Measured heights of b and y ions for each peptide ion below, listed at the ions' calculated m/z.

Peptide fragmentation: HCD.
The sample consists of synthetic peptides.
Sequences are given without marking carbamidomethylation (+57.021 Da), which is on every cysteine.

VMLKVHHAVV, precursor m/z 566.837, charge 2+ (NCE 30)
118.086/20 (y1)|217.155/130 (y2)|231.116/460 (b2)|288.192/20 (y3)|
344.200/100 (b3)|395.240/50 (y7(2+))|423.244/300 (b7(2+))|425.251/180 (y4)|
451.782/270 (y8(2+))|458.763/999 (b8(2+))|472.295/40 (b4)|508.297/809 (b9(2+))|
517.302/270 (y9(2+))|562.310/130 (y5)|571.364/70 (b5)|661.378/130 (y6)|
708.423/170 (b6)|789.473/180 (y7)|845.481/100 (b7)|902.557/280 (y8)|
916.519/130 (b8)|1033.598/50 (y9)

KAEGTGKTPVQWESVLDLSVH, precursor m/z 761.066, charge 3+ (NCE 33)
156.077/999 (y1)|200.139/70 (b2)|228.134/20 (y4(2+))|255.145/170 (y2)|
329.182/50 (b3)|342.177/130 (y3)|386.203/10 (b4)|387.211/10 (b8(2+))|
435.738/20 (b9(2+))|455.261/120 (y4)|485.272/30 (b10(2+))|487.251/30 (b5)|
544.273/50 (b6)|549.301/20 (b11(2+))|570.288/110 (y5)|642.341/30 (b12(2+))|
672.367/60 (b7)|683.372/120 (y6)|706.862/50 (b13(2+))|750.378/50 (b14(2+))|
754.891/10 (y13(2+))|773.415/70 (b8)|782.441/40 (y7)|799.912/20 (b15(2+))|
856.454/10 (b16(2+))|869.473/110 (y8)|870.468/40 (b9)|913.968/50 (b17(2+))|
969.536/50 (b10)|998.515/70 (y9)|1041.529/10 (y19(2+))|1097.595/30 (b11)|
1184.595/50 (y10)

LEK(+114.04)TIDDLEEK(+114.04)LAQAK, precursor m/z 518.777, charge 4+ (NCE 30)
147.113/300 (y1)|218.150/430 (y2)|243.134/569 (b2)|344.189/130 (y8(3+))|
346.208/240 (y3)|386.737/150 (y6(2+))|417.246/999 (y4)|451.259/70 (y7(2+))|
485.272/160 (b3)|515.780/100 (y8(2+))|530.330/649 (y5)|572.322/340 (y9(2+))|
586.320/290 (b4)|610.658/100 (y14(3+))|629.836/190 (y10(2+))|687.349/869 (y11(2+))|
743.891/110 (y12(2+))|771.886/70 (b11(2+))|772.468/270 (y6)|794.415/130 (y13(2+))|
901.510/350 (y7)|929.457/310 (b7)|1030.553/280 (y8)

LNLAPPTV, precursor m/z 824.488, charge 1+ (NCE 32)
219.134/20 (y2)|228.134/80 (b2)|316.187/100 (y3)|341.218/70 (b3)|
413.239/999 (y4)|484.277/10 (y5)

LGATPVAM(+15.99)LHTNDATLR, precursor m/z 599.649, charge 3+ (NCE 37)
171.113/999 (b2)|175.119/260 (y1)|242.150/410 (b3)|288.203/40 (y2)|
343.198/100 (b4)|389.251/50 (y3)|460.288/529 (y4)|464.236/270 (y8(2+))|
520.778/90 (y9(2+))|575.315/100 (y5)|594.296/130 (y10(2+))|629.814/350 (y11(2+))|
679.348/160 (y12(2+))|689.358/330 (y6)|727.875/390 (y13(2+))|778.398/40 (y14(2+))|
790.405/879 (y7)|927.464/909 (y8)|1040.548/440 (y9)|1187.584/70 (y10)|
1258.621/80 (y11)|1454.742/20 (y13)